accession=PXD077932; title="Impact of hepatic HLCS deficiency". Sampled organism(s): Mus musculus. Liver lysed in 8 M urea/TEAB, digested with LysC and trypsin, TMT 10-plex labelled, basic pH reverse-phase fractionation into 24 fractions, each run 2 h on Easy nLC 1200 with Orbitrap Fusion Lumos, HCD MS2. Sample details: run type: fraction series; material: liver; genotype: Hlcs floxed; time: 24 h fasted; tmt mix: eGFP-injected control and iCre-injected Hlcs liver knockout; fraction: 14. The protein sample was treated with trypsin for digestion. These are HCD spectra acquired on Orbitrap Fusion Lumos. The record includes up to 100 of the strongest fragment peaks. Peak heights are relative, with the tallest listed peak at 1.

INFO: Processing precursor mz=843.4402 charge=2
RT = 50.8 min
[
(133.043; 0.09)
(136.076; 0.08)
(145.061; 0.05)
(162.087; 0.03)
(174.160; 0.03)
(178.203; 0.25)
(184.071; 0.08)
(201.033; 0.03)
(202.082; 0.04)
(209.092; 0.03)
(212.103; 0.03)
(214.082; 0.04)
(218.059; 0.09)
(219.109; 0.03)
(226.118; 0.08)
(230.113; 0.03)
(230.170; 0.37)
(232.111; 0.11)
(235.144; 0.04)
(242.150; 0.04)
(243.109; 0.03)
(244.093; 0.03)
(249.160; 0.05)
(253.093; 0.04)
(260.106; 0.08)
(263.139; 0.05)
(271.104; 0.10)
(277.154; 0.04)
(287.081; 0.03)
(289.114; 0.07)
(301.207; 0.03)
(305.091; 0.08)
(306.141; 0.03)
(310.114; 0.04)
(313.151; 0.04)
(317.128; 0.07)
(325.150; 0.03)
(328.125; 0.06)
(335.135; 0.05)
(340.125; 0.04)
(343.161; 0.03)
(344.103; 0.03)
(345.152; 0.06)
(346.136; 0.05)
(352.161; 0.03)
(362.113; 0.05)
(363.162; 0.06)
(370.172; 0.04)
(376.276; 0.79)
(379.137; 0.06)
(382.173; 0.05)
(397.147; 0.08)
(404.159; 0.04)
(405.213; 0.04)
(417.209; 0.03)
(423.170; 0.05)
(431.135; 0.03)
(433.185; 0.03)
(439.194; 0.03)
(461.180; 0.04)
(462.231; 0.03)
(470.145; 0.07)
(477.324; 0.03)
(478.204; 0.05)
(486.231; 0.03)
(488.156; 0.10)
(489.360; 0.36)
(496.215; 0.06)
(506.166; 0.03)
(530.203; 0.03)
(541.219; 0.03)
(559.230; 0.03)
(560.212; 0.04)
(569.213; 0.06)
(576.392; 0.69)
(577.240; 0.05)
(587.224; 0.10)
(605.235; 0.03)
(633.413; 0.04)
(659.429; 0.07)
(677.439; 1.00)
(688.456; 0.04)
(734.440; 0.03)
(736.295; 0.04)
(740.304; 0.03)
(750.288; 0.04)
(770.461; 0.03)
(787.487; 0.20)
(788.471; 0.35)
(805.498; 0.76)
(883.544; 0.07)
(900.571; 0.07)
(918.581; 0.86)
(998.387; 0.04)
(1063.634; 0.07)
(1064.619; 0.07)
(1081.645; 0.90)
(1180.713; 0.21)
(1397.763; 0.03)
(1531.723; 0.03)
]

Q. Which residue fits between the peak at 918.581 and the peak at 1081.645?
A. The gap comes to 163.064. The residue that fits is tyrosine (Y), residue mass 163.063.

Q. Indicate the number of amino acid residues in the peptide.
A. Number of residues: 14.

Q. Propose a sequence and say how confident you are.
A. GSGSGC[+57.0215]VYLQTSLK[+229.1629], 0.99

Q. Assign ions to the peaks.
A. 133.043 imm C(cam) | 136.076 imm Y | 145.061 b2+ | 184.071 b3-H2O+ | 202.082 b3+ | 212.103 int. QT-H2O | 218.059 int. GC[+57.0215] | 230.113 int. QT | 230.170 tag ion | 232.111 int. C[+57.0215]V-CO | 235.144 int. VY-CO | 242.150 int. LQ | 249.160 int. YL-CO | 260.106 int. C[+57.0215]V | 263.139 int. VY | 271.104 b4-H2O+ | 277.154 int. YL | 287.081 int. SGC[+57.0215]-H2O | 289.114 b4+ | 305.091 int. SGC[+57.0215] | 317.128 int. GC[+57.0215]V | 328.125 b5-H2O+ | 346.136 b5+ | 362.113 int. GSGC[+57.0215] | 376.276 y1+ | 404.159 int. SGC[+57.0215]V | 405.213 int. YLQ | 423.170 int. C[+57.0215]VY | 488.156 b6-H2O+ | 489.360 y2+ | 506.166 b6+ | 576.392 y3+ | 577.240 a7+ | 587.224 b7-H2O+ | 605.235 b7+ | 659.429 y4-H2O+ | 677.439 y4+ | 750.288 b8-H2O+ | 787.487 y5-H2O+ | 788.471 y5-NH3+ | 805.498 y5+ | 900.571 y6-H2O+ | 918.581 y6+ | 1063.634 y7-H2O+ | 1064.619 y7-NH3+ | 1081.645 y7+ | 1180.713 y8+ | 1397.763 y10+

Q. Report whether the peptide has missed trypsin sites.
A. No site was missed.

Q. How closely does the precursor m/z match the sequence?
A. The mass error is +0.1 ppm, as the calculated m/z is 843.4401.

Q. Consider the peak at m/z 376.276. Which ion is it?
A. The peak at m/z 376.276 belongs to y1+, i.e. the last residue (K), charge 1+.